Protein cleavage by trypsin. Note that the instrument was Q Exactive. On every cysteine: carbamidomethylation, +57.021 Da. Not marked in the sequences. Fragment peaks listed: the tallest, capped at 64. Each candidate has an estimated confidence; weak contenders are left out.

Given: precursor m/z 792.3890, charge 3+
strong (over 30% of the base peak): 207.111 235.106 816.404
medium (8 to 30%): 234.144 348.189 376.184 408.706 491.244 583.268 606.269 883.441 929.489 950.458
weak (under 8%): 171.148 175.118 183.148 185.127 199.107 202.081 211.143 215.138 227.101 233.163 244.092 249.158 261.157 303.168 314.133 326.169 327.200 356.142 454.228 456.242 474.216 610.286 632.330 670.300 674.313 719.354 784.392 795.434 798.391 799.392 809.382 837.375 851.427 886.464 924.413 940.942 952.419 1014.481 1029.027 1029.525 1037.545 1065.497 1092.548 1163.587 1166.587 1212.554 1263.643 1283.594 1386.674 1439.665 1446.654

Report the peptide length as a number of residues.
20 residues.

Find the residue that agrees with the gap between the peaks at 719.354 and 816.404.
The gap equals 97.050 and corresponds to proline (P), which has a residue mass of 97.053.

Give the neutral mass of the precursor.
It comes to 2374.145 Da, via (m/z − 1.00728) × 3.

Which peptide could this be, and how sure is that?
#1 YALFDPTKEM(ox)AYIPLDQESK | very strong, 99%

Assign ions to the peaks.
int. IP-CO at 183.148; int. AL at 185.127; int. PT at 199.107; a2 at 207.111; int. IP at 211.143; int. LF-CO at 233.163; y2 at 234.144; b2 at 235.106; int. DQ at 244.092; int. LF at 261.157; int. DPT at 314.133; int. PLD at 326.169; int. PTK at 327.200; b3 at 348.189; int. LFD at 376.184; y7²⁺ at 408.706; int. PLDQ at 454.228; y8-H2O²⁺ at 456.242; y4-NH3 at 474.216; y4 at 491.244; int. PLDQE at 583.268; y5 at 606.269; b5 at 610.286; int. PLDQES at 670.300; int. PTKEM(ox)A at 674.313; y6 at 719.354; y7-H2O at 798.391; y7 at 816.404; y15²⁺ at 883.441; y8 at 929.489; y16²⁺ at 940.942; y17²⁺ at 1014.481; y9 at 1092.548; y10 at 1163.587; b10 at 1212.554; b11 at 1283.594; y12 at 1439.665; b12 at 1446.654

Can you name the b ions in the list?
b2, b3, b5, b10, b11 and b12.

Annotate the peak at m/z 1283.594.
It is b11 at m/z 1283.594: the first 11 residues (YALFDPTKEMA), charge 1+.